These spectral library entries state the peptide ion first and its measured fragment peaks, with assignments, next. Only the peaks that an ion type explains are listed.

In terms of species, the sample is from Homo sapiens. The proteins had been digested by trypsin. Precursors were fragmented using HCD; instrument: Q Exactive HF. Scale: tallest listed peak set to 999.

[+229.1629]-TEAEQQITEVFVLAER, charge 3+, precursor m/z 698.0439
120.081 844 F immonium
158.092 88 y1-NH3
175.119 421 y1
187.144 75 int IT-CO
197.128 171 int IT-H2O
201.087 112 int EA
203.103 87 int TE-CO
214.155 61 int QI-CO
215.139 73 int IT
219.149 120 int VF-CO
230.170 312 tag ion
231.098 212 int TE
240.098 299 int EQ-H2O
242.150 66 int QI
247.144 208 int VF
258.108 111 int EQ
304.161 62 y2
330.166 120 int TEV
331.217 69 b1
358.172 94 y3-NH3
375.199 172 y3
460.260 474 b2
471.256 69 y4-NH3
488.282 198 y4
503.302 94 a3
531.298 825 b3
587.351 198 y5
632.345 198 a4
660.340 999 b4
734.419 398 y6
760.403 119 a5
788.399 540 b5
833.488 274 y7
888.463 120 a6
916.457 462 b6
962.531 175 y8
1063.578 390 y9
1176.662 76 y10
Estimated probability: 0.99

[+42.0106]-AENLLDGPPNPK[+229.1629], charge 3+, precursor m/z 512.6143
114.055 215 b1
155.082 102 int GP
212.103 100 int PN
226.082 193 int EN-H2O
230.170 326 tag ion
237.168 70 y2++
243.098 139 b2
244.093 173 int EN
270.108 41 int DGP
286.140 34 int LDG
309.156 49 int PPN
357.140 159 b3
376.276 429 y1
391.241 75 y5++
470.224 67 b4
473.328 999 y2
587.372 70 y3
684.425 188 y4
Estimated probability: 0.99

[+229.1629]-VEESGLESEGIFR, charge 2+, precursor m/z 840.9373
112.087 68 R-NH3 immonium
120.081 262 F immonium
158.092 130 y1-NH3
175.119 368 y1
187.071 54 int EG
199.071 70 int ES-H2O
217.082 78 int ES
230.170 999 tag ion
274.103 65 int ESG
301.243 288 a1
305.161 189 y2-NH3
322.187 58 y2
329.238 234 b1
430.287 88 a2
458.281 228 b2
492.293 365 y4
559.330 78 a3
587.327 112 b3
674.355 83 b4
708.367 225 y6
731.377 294 b5
816.467 75 a6
844.461 227 b6
973.503 220 b7
1007.514 77 y9
1060.532 59 b8
1094.547 147 y10
1189.578 81 b9
1223.590 127 y11
1246.599 178 b10
1352.632 176 y12
Estimated probability: 0.99

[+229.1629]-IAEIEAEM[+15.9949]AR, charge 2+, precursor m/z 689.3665
112.087 79 R-NH3 immonium
158.092 212 y1-NH3
175.119 444 y1
229.129 66 y2-NH3
230.170 999 tag ion
246.156 108 y2
314.171 53 int AEI
315.259 245 a1
329.193 196 y3-CH4SO
343.254 263 b1
414.291 142 b2
515.338 65 a3
529.273 177 y5-CH4SO
543.334 396 b3
628.423 78 a4
656.418 252 b4
657.366 693 precursor-CH4SO++
658.316 48 y6-CH4SO
757.465 94 a5
771.400 179 y7-CH4SO
785.460 347 b5
856.497 279 b6
900.443 100 y8-CH4SO
957.544 105 a7
971.479 342 y9-CH4SO
985.540 195 b7
1068.577 63 b8-CH4SO
Estimated probability: 0.99